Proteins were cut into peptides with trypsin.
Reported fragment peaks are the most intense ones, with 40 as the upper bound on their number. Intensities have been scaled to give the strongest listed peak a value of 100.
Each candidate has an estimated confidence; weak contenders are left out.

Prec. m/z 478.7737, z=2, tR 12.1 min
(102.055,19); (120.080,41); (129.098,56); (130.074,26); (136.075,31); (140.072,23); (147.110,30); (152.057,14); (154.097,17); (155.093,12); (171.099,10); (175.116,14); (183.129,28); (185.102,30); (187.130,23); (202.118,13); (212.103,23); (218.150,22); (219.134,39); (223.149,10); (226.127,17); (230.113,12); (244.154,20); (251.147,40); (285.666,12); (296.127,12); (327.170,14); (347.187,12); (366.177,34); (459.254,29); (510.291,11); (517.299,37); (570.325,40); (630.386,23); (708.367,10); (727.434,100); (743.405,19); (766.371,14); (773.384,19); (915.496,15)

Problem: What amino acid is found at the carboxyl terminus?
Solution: Lysine [K].

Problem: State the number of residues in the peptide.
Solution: Number of residues: 9.

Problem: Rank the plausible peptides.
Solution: QTPLGIEAK (99%)

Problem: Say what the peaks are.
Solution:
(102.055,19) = Imm-E; (120.080,41) = none; (129.098,56) = none; (130.074,26) = none; (136.075,31) = none; (140.072,23) = none; (147.110,30) = none; (152.057,14) = none; (154.097,17) = none; (155.093,12) = none; (171.099,10) = none; (175.116,14) = none; (183.129,28) = none; (185.102,30) = none; (187.130,23) = none; (202.118,13) = a2; (212.103,23) = b2-H2O; (218.150,22) = y2; (219.134,39) = none; (223.149,10) = none; (226.127,17) = none; (230.113,12) = b2; (244.154,20) = none; (251.147,40) = none; (285.666,12) = none; (296.127,12) = none; (327.170,14) = b3; (347.187,12) = none; (366.177,34) = none; (459.254,29) = none; (510.291,11) = internal-PLGIE; (517.299,37) = y5; (570.325,40) = none; (630.386,23) = y6; (708.367,10) = none; (727.434,100) = y7; (743.405,19) = none; (766.371,14) = none; (773.384,19) = none; (915.496,15) = none

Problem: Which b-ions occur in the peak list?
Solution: b2 and b3.

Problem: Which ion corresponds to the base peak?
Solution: The peak at m/z 727.434 is y7: the last 7 residues (PLGIEAK), charge 1+.

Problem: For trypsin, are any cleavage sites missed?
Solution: No missed cleavages.

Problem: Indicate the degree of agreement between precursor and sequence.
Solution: m/z calculated: 478.7742. Resulting error: -1.0 ppm.